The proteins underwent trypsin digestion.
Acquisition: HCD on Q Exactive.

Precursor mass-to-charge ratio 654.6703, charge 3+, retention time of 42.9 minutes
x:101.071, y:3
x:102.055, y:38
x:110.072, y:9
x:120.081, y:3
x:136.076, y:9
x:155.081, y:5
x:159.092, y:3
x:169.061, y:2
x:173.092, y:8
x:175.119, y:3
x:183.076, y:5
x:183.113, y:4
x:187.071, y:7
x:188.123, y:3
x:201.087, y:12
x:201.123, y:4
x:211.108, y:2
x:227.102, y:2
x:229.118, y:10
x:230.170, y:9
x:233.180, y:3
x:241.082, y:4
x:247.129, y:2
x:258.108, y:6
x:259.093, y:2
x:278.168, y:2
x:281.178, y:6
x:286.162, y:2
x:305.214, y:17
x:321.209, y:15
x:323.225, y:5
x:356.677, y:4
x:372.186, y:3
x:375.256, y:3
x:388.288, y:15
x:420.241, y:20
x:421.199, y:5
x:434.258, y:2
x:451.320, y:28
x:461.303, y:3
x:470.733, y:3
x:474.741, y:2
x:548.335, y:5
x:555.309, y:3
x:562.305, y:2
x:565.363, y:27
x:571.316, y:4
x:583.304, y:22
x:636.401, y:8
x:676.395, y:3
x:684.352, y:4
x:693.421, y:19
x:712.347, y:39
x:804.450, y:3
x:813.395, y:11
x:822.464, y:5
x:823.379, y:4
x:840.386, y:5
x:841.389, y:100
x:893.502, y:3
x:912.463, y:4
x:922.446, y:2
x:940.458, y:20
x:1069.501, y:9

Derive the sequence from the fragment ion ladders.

The neutral mass is 1960.989 Da for the 3+ precursor at m/z 654.6703.

y series, read from the C-terminus, beginning at water plus a proton (19.018):
y1 451.320: +432.302 = K(+304.21)
y2 565.363: +114.043 = N
y3 636.401: +71.038 = A
y4 693.421: +57.020 = G
y5 822.464: +129.043 = E
y6 893.502: +71.038 = A
End of the y ladder to MH+: 1068.49 = a gap, not read here

b series read N-terminus first; origin at a proton (1.007):
b1 420.241: +419.234 = D with the terminal +304.21
b2 583.304: +163.063 = Y
b3 712.347: +129.043 = E
b4 841.389: +129.042 = E
b5 940.458: +99.069 = V
b6 1069.501: +129.043 = E

The matched sequence, (tmtpro)-DYEEVEAEGANK(tmtpro), has a theoretical mass of 1960.987 Da.

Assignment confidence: near certain
What each peak is: 102.055 = Imm-E, 136.076 = Imm-Y, 169.061 = int. EG-18, 173.092 = int. EA-28, 183.076 = int. EA-18, 187.071 = int. EG, 201.087 = int. EA, 201.123 = int. EV-28, 211.108 = int. EV-18, 229.118 = int. EV, 241.082 = int. EE-18, 258.108 = int. AEG, 259.093 = int. EE, 305.214 = intact tag, 420.241 = b1, 451.320 = y1, 548.335 = y2-17, 555.309 = a2, 565.363 = y2, 583.304 = b2, 636.401 = y3, 676.395 = y4-17, 684.352 = a3, 693.421 = y4, 712.347 = b3, 804.450 = y5-18, 813.395 = a4, 822.464 = y5, 823.379 = b4-18, 841.389 = b4, 893.502 = y6, 912.463 = a5, 922.446 = b5-18, 940.458 = b5, 1069.501 = b6